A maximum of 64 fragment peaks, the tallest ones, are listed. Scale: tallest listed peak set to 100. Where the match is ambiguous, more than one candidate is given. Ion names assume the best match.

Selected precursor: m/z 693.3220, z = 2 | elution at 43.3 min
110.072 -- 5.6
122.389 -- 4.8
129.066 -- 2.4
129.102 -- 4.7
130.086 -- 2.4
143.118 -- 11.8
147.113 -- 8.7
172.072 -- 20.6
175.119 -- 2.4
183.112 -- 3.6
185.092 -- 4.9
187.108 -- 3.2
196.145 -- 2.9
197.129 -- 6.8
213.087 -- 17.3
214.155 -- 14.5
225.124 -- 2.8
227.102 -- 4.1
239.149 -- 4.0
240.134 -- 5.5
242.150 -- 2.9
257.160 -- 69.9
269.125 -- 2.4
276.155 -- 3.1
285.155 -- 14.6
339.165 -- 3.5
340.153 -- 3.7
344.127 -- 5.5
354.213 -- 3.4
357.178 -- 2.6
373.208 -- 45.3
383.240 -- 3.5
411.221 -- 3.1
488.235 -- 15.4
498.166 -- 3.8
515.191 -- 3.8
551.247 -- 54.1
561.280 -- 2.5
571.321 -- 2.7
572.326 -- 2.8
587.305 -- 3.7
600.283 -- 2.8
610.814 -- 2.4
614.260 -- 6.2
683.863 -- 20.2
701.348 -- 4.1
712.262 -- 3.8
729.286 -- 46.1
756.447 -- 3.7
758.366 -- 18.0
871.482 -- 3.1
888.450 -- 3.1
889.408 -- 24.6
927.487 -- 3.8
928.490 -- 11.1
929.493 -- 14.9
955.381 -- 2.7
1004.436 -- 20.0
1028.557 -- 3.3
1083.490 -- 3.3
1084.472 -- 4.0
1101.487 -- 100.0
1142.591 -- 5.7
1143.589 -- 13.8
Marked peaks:
- 147.11: y1 +K
- 276.16: y2 +E
- 373.21: y3 +P
- 488.24: y4 +D
- 587.31: y5 +V
- 701.35: y6 +N
- 758.37: y7 +G
- 889.41: y8 +M
- 1004.44: y9 +D
- 1101.49: y10 +P
- 551.25: y10^2
- 172.07: b3 +GGG
- 285.16: b4 +L
- 129.10: y1-18
- 130.09: y1-17
- 257.16: a4
- 185.09: internal-PD-28
- 213.09: internal-PD
- 227.10: internal-PE
- 344.13: internal-PDM
- 515.19: internal-PDMGN
- 614.26: internal-PDMGNV
Ranking:
1. GGGLPDMGNVDPEK: 0.99
Matched intensity: 64%; Bonds covered: 11 of 13; Organism: Paracoccus denitrificans; Neutral mass: 1384.629 Da; Stretches of unproven order: none
Probable co-eluting peptide: QIDVGDALSTHVK [z=2] - b2 242.15, b3 357.18, y3 383.24, y5 571.32, y9 927.49

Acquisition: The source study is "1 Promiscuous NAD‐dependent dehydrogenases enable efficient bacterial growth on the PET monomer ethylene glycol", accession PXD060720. The specimen is from Paracoccus denitrificans SD1. Experimental condition: material: cells. Protein cleavage by trypsin. Mass spectrometer: Orbitrap Exploris 480. Fragmentation method: HCD.